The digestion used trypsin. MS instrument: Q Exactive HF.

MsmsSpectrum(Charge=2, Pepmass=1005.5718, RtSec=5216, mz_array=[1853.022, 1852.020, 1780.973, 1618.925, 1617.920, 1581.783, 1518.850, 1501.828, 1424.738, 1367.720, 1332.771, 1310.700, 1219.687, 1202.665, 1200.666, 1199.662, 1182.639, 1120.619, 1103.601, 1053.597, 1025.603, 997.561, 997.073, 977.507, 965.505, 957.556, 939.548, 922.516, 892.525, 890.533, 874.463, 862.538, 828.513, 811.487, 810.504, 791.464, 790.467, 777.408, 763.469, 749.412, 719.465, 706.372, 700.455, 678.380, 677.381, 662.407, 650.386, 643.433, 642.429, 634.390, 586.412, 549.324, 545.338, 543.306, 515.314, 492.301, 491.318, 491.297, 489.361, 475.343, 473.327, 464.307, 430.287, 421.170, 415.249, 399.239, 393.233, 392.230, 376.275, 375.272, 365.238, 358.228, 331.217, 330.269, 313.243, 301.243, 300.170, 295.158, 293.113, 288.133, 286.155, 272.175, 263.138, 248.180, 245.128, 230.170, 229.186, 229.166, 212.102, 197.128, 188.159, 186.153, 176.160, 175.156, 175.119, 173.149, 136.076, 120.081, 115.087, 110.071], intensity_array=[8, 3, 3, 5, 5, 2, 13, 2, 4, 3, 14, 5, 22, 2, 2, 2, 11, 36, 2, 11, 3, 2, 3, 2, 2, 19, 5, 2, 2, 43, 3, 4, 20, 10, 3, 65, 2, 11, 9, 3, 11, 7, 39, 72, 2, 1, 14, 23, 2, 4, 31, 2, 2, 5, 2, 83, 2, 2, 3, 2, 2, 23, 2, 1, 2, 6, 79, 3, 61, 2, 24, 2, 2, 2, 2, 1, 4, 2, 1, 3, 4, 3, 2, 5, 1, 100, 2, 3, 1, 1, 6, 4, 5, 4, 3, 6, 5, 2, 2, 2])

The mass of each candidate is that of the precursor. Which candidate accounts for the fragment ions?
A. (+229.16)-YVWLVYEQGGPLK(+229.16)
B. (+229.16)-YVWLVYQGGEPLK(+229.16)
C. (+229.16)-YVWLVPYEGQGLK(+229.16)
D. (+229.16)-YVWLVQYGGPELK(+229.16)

A
Count the b and y ions that match: 22 for A, 17 for B, 12 for C and 13 for D.

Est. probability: 99%
Marked peaks:
ion	m/z
immonium Y	136.076
int(GGP)	212.102
cleaved tag	230.170
int(VY)	263.138
int(WL-CO)	272.175
int(VW)	286.155
int(YE)	293.113
int(WL)	300.170
a1	365.238
y1	376.275
b1	393.233
int(VWL)	399.239
int(YEQ)	421.170
a2	464.307
y2	489.361
b2	492.301
y3	586.412
y4	643.433
a3	650.386
b3	678.380
y5	700.455
a4	763.469
b4	791.464
y6-NH3	811.487
y6	828.513
a5	862.538
b5	890.533
y7-H2O	939.548
y7	957.556
a6	1025.603
b6	1053.597
y8-NH3	1103.601
y8	1120.619
b7	1182.639
y9-NH3	1202.665
y9	1219.687
b8	1310.700
y10	1332.771
b9	1367.720
b10	1424.738
y11-NH3	1501.828
y11	1518.850
y12	1617.920
y12 iso1	1618.925